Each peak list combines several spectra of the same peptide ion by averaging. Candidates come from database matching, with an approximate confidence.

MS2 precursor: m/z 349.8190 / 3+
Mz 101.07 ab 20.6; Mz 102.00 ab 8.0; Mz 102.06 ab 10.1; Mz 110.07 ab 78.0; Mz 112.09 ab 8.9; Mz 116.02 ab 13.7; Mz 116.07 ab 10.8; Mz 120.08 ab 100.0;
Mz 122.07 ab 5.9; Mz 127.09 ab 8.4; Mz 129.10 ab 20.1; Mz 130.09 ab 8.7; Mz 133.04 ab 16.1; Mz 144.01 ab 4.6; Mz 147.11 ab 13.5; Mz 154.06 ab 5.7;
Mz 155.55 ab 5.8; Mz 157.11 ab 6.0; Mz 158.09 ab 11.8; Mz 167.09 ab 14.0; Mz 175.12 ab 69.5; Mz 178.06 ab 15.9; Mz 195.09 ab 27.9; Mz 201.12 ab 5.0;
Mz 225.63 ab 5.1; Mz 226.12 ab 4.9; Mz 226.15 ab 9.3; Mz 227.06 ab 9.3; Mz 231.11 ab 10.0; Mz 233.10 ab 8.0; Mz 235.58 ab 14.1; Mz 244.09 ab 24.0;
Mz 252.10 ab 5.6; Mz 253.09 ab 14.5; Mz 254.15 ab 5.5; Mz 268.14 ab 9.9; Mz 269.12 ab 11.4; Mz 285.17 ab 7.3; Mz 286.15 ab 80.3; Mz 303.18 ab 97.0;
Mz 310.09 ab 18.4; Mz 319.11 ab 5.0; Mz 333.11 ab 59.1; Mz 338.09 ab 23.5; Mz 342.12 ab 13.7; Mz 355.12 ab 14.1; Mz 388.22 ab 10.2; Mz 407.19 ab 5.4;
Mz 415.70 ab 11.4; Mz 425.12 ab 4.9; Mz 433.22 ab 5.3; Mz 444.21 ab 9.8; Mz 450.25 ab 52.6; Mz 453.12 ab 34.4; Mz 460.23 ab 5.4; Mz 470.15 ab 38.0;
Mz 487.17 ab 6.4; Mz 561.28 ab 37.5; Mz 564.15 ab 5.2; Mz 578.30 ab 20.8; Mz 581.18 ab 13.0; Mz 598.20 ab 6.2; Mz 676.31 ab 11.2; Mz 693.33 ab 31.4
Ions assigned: y1 at 175.12, y2 at 303.18, y3 at 450.25, y3++ at 225.63, y4 at 578.30, y5 at 693.33, y6++ at 415.70, y7++ at 444.21, b3 at 355.12, b3++ at 178.06, b4 at 470.15, b4++ at 235.58, b5 at 598.20, y1-H2O at 157.11, y1-NH3 at 158.09, y2-H2O at 285.17, y2-NH3 at 286.15, y3-NH3 at 433.22, y4-NH3 at 561.28, y5-NH3 at 676.31, y6-NH3++ at 407.19, b5-NH3 at 581.18, a1 at 133.04, int(GH-CO) at 167.09, int(GH) at 195.09, int(DQ) at 244.09, int(HD) at 253.09, Q immonium at 101.07, H immonium at 110.07, R-NH3 immonium at 112.09, F immonium at 120.08
Ranked matches: {"C(cam)GHDQFQR": "99%"}
Elemental formula: C42H62N16O14S | Calculated monoisotopic mass: 1046.4352 Da | Matched intensity: 70% | Bonds covered: 7 of 7 | Source protein: Uncharacterized protein YbeL (ybeL, P0AAT9) | Position in protein: 148-155 | Order not shown by the fragments: none

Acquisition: This sample is of Escherichia coli origin. Fragmented using HCD.